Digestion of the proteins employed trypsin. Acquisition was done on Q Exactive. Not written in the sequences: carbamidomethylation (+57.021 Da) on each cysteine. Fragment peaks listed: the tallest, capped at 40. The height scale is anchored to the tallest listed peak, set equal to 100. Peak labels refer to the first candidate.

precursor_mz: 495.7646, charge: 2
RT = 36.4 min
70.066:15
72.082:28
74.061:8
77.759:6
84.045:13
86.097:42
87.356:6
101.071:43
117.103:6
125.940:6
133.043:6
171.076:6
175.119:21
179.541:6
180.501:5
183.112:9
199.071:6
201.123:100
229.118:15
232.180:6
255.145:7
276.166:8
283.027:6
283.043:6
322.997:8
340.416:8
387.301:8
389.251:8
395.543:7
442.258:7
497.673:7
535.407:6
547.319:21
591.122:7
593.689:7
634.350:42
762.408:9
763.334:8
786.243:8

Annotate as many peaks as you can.
74.06 -> T immonium; 84.05 -> Q-NH3 immonium; 86.10 -> L/I immonium; 101.07 -> Q immonium; 175.12 -> y1; 201.12 -> a2; 229.12 -> b2; 276.17 -> y2; 389.25 -> y3; 547.32 -> y5; 634.35 -> y6; 762.41 -> y7

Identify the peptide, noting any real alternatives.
{"DLQSGTLTR": "99%"}